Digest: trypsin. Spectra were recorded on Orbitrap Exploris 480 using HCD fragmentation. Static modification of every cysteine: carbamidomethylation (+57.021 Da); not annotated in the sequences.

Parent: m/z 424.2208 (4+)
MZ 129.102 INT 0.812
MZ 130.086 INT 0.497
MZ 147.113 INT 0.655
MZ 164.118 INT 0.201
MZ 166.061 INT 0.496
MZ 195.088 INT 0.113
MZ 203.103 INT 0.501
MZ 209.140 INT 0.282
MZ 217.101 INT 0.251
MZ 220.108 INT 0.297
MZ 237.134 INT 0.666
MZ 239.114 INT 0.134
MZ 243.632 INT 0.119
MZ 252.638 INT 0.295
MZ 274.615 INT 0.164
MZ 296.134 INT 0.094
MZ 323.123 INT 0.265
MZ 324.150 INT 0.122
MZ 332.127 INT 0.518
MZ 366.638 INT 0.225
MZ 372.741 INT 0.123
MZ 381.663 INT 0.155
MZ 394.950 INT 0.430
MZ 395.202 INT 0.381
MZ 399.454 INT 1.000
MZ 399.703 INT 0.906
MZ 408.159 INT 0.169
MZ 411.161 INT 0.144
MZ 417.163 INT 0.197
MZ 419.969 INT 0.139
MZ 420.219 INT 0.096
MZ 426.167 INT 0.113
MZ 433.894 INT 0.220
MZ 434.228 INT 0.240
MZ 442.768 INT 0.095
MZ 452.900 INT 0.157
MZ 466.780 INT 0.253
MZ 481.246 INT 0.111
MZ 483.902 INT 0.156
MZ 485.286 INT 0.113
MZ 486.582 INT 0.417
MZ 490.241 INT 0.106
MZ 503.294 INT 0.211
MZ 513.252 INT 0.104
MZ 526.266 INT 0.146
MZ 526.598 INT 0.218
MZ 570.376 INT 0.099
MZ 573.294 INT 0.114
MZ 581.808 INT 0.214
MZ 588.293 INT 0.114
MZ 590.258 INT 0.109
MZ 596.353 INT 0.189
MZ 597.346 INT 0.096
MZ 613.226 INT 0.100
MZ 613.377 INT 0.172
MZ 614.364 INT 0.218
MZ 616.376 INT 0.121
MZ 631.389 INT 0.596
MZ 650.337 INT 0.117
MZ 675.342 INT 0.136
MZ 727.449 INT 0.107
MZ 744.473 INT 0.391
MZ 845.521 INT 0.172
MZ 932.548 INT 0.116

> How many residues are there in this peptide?
15 residues in total.

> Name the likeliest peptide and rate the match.
* VHTGHDDSTLSRLQK: 99%

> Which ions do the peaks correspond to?
y1 (147.11) | y5 (631.39) | y6 (744.47) | y6 2+ (372.74) | y7 (845.52) | y8 (932.55) | y8 2+ (466.78) | y10 2+ (581.81) | y11 2+ (650.34) | y11 3+ (433.89) | y12 3+ (452.90) | y13 3+ (486.58) | y14 4+ (399.45) | b2 (237.13) | b4 (395.20) | b6 2+ (324.15) | b7 2+ (381.66) | y1-H2O (129.10) | y1-NH3 (130.09) | y5-H2O (613.38) | y5-NH3 (614.36) | y6-NH3 (727.45) | y10-NH3 2+ (573.29) | a2 (209.14) | parent-NH3 4+ (419.97) | int HTG (296.13) | int TGHD (411.16) | int SRLQ (485.29) | y14 4+ isotope (399.70) | parent-NH3 4+ isotope (420.22) | y11 3+ isotope (434.23)